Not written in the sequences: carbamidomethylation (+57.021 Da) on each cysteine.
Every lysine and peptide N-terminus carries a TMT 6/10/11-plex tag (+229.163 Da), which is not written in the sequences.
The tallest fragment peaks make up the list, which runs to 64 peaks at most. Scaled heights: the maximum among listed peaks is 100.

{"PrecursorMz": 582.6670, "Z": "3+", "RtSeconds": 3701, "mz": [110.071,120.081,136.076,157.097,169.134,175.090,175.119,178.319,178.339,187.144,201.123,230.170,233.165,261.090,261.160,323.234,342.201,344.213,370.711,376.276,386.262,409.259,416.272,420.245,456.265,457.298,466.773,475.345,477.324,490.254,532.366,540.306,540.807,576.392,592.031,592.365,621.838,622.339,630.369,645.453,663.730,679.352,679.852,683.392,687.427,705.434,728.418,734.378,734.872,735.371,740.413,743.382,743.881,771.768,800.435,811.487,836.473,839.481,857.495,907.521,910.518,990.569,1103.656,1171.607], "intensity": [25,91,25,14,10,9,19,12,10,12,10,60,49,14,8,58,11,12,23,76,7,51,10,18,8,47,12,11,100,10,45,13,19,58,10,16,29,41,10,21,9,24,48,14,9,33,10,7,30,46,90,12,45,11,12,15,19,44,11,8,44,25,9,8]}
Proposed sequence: NLPEGVAMEVTK 99%
Chemical formula: C71[13C]8H134N16[15N]2O23S; Precursor error: -0.4 ppm; Bonds covered: 10 of 11; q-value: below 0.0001; Protein match: Small ribosomal subunit protein uS10m (MRPS10, P82664); Protein positions: 163-174; Taxon: Homo sapiens
What each peak is:
230.170  cleaved tag
344.213  b1
376.276  y1
457.298  b2
477.324  y2
576.392  y3
683.392  b4
687.427  y4-H2O
705.434  y4
740.413  b5
811.487  a6
836.473  y5
839.481  b6
907.521  y6
910.518  b7

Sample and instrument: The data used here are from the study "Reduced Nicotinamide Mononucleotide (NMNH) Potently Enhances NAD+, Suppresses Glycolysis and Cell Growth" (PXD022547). Species of origin: Homo sapiens. Experimental condition: material: cultured cells. Proteins were proteolysed with trypsin. The instrument was Orbitrap Fusion Lumos, and the fragmentation method was HCD.